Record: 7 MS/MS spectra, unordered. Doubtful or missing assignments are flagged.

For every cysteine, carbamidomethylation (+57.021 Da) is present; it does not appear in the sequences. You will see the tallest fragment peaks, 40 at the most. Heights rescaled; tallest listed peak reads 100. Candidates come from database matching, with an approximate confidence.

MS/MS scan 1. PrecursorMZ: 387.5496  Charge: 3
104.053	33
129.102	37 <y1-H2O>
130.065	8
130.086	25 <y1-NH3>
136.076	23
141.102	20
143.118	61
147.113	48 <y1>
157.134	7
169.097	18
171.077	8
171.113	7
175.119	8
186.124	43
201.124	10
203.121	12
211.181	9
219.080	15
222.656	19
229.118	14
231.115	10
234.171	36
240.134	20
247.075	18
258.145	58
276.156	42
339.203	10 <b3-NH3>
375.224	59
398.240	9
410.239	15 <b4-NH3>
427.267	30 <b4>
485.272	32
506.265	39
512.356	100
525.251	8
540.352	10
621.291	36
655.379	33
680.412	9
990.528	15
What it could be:
  VKQAEDPFVK, 0.60
Observed mass: 1159.627 Da

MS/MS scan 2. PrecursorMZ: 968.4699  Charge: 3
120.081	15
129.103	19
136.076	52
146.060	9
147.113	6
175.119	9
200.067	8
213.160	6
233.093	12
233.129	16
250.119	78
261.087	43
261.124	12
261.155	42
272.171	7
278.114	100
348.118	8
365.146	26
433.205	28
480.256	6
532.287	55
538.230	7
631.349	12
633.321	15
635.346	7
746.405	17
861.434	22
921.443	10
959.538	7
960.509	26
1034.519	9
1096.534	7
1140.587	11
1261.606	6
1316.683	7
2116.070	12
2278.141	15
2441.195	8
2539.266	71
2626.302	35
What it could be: no reliable match
Observed mass: 2902.388 Da

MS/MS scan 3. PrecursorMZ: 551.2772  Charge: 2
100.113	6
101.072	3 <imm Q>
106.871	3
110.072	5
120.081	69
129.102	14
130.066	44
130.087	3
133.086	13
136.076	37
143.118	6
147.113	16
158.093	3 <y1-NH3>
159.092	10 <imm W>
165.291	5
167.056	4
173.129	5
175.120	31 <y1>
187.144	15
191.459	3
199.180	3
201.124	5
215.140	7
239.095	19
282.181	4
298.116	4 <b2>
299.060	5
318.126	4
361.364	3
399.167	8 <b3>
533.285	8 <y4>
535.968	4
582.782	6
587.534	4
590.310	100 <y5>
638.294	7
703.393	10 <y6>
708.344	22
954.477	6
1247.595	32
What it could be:
  (-17.03)-QWTLGNMLR, 0.60
Observed mass: 1100.540 Da

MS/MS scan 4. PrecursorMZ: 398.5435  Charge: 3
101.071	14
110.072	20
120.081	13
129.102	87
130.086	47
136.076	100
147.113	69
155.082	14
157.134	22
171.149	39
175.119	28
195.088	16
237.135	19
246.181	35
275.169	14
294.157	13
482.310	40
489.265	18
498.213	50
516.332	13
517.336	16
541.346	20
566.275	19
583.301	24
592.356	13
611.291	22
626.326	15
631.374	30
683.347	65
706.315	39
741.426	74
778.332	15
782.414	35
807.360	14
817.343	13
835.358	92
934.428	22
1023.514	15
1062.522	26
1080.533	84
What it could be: no confident match
Observed mass: 1192.609 Da

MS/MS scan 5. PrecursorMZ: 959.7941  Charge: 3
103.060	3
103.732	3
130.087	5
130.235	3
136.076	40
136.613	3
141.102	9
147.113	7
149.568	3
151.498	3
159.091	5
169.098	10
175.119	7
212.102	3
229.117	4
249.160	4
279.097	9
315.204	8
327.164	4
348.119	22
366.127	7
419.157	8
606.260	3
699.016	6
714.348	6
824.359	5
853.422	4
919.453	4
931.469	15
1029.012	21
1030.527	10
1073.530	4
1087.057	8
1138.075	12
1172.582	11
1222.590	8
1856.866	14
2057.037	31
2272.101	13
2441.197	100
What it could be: no reliable match
Observed mass: 2876.360 Da

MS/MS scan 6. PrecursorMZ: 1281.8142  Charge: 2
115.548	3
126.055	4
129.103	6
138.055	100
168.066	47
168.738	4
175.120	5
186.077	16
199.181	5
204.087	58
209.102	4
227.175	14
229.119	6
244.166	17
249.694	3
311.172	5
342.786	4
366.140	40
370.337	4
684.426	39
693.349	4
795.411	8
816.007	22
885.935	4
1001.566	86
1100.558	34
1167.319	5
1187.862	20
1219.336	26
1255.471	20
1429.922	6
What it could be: not identified
Observed mass: 2561.614 Da

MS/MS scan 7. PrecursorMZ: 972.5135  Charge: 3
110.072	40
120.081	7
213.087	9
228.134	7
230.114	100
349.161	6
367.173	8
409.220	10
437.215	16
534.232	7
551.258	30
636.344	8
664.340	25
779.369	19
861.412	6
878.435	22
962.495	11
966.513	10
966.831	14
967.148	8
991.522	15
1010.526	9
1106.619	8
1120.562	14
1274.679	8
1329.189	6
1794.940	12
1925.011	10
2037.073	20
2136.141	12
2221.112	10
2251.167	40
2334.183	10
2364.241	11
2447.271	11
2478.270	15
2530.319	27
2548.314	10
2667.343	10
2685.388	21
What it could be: no confident match
Observed mass: 2914.519 Da

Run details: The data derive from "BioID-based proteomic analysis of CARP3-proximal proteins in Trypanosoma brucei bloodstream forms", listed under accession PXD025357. The analysed material came from Trypanosoma brucei. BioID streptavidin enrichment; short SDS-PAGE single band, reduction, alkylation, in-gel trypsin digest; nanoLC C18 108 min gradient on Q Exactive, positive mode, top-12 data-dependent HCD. Digestion of the proteins employed trypsin. Instrument of acquisition: Q Exactive. Fragments with a clear isotope pattern were recalculated as singly charged ions.